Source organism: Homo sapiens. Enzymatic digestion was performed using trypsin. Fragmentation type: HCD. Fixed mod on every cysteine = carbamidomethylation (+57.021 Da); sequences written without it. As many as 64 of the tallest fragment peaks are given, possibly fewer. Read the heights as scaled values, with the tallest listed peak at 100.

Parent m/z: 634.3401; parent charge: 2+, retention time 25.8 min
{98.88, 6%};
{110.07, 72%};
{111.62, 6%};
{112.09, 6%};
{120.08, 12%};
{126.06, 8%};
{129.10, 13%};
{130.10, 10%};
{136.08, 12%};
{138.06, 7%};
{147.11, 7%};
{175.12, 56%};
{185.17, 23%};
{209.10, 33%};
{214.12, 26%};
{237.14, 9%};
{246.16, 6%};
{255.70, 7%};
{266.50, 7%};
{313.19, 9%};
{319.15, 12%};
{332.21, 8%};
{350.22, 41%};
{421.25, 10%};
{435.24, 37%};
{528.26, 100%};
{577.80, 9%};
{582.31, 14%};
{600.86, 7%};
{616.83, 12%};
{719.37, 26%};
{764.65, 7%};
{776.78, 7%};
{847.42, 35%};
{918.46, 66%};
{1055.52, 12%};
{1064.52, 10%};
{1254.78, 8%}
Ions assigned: 110.07: Imm-H; 112.09: Imm-R-NH3; 120.08: Imm-F; 136.08: Imm-Y; 175.12: y1; 185.17: a2; 209.10: internal-HA; 237.14: internal-VH; 332.21: b3-H2O; 350.22: b3; 421.25: b4; 435.24: y3; 528.26: y8++; 577.80: y9++; 582.31: y4; 719.37: y5; 847.42: y6; 918.46: y7; 1055.52: y8
Assignment: LVHAQHFPYR [near certain, 99%]
Molecular formula: C60H86N18O13
Calculated monoisotopic mass: 1266.6622 Da
Precursor mass error: +2.7 ppm
Explained intensity: 77%
Cleavages seen: 8 of 9
Observed mass: 1266.666 Da
Residues the ladder does not order: P8-Y9